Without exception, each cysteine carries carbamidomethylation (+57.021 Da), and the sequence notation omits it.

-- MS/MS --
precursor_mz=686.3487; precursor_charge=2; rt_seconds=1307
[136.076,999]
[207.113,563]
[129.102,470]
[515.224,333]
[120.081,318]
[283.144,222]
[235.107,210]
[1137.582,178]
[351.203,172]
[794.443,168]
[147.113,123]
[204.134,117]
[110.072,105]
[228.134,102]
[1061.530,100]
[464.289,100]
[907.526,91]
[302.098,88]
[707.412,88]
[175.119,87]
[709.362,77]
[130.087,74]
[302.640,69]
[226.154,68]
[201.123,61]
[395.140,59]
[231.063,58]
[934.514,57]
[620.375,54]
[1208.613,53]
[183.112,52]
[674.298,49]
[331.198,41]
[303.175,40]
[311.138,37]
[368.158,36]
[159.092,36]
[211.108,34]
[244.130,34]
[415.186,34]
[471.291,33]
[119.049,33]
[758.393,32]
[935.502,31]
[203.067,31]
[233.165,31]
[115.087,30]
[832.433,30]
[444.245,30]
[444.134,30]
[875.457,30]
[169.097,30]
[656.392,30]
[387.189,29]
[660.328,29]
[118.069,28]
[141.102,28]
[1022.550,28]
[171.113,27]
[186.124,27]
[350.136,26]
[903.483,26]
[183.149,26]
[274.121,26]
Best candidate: YAN[+0.9840]DLSSGVIFGK (0.99)
Modified residues: deamidation on N3; Molecular formula: C62H94N14O21; Theoretical neutral mass: 1370.6718 Da; Precursor mass error: +8.1 ppm; Protein match: Cytosol aminopeptidase domain-containing protein (LOC112272028, I1IDF4); Residues: 269-281; Order not fixed by the main ion series: G8-V9
Fragment matches: 147.113 = y1; 204.134 = y2; 351.203 = y3; 464.289 = y4; 620.375 = y6; 707.412 = y7; 794.443 = y8; 907.526 = y9; 1022.550 = y10; 1137.582 = y11; 1208.613 = y12; 235.107 = b2; 350.136 = b3; 129.102 = y1-H2O; 130.087 = y1-NH3; 186.124 = y2-H2O; 207.113 = a2; 183.112 = internal LS-H2O; 201.123 = internal LS; 203.067 = internal N[+0.9840]D-CO; 231.063 = internal N[+0.9840]D; 244.130 = internal SGV; 302.098 = internal AN[+0.9840]D; 415.186 = internal AN[+0.9840]DL; 120.081 = immonium F; 136.076 = immonium Y

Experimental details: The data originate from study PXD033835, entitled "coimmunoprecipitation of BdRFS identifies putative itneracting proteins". organism=Brachypodium distachyon. Digestion protease: trypsin. Measured on Q Exactive HF (HCD).